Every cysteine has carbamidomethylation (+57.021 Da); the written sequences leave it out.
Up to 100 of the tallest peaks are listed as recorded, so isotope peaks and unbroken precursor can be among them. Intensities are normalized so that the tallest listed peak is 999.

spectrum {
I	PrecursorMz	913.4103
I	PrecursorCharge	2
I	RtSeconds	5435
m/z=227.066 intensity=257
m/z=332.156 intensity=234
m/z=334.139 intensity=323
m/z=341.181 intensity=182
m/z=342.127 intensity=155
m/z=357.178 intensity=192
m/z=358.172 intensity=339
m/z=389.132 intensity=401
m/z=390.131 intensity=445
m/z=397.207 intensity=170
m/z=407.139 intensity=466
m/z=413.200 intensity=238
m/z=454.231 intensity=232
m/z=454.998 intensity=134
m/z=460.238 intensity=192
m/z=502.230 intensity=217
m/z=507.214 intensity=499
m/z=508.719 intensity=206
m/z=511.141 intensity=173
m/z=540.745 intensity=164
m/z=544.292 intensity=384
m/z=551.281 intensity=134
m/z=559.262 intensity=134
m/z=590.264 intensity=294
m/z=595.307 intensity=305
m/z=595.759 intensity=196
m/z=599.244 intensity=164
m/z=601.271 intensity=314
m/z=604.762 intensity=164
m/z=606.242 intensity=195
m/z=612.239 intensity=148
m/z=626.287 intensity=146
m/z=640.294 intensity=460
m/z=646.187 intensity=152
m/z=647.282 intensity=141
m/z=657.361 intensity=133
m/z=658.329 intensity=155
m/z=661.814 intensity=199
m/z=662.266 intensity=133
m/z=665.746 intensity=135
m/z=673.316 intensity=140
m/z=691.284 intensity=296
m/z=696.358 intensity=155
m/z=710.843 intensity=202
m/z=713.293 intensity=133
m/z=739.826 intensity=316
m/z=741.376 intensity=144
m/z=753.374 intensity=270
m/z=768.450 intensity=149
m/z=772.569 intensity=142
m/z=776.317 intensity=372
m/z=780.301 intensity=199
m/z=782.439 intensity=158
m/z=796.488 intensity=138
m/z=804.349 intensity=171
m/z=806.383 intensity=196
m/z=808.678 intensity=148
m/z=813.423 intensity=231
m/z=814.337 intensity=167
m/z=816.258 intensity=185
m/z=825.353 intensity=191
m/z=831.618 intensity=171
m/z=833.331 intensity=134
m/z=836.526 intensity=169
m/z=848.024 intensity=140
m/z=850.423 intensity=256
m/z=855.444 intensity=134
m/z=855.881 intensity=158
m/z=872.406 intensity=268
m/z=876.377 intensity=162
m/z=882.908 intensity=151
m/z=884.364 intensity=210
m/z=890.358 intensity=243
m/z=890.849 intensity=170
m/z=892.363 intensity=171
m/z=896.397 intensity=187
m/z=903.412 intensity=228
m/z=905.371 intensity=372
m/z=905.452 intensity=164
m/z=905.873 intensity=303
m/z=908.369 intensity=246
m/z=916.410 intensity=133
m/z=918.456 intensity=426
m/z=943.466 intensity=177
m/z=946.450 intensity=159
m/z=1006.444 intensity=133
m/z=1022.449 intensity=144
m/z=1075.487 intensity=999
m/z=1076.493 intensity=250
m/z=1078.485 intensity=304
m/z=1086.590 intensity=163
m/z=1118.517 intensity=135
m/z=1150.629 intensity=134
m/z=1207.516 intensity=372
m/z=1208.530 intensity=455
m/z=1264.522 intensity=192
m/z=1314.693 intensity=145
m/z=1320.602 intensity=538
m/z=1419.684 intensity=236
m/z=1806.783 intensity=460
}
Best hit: ITSLENM[+15.9949]LCELVDGTD [90%]
PTMs: oxidation on M7 | Error: -3.3 ppm | Bonds covered: 7 of 15 | Source protein: Coronin (CORO6, A0A3Q1LG34) | Position in protein: 456-471 | Taxon: Bos taurus
Assignments: 407.139 y4, 908.369 y8, 544.292 b5, 658.329 b6 +N, 918.456 b8 +M[+15.9949]L, 1078.485 b9 +C, 1207.516 b10 +E, 1320.602 b11 +L, 1419.684 b12 +V, 389.132 y4-H2O, 601.271 y6-H2O, 890.358 y8-H2O, 1264.522 y11-H2O, 741.376 b7-CH4SO

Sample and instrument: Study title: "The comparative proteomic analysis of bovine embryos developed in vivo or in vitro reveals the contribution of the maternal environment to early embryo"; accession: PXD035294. The sample was sourced from Bos taurus. Sample details: material: pool of 4 embryos; time: 8-12 cell stage. The proteins underwent trypsin digestion. The spectra were recorded on timsTOF.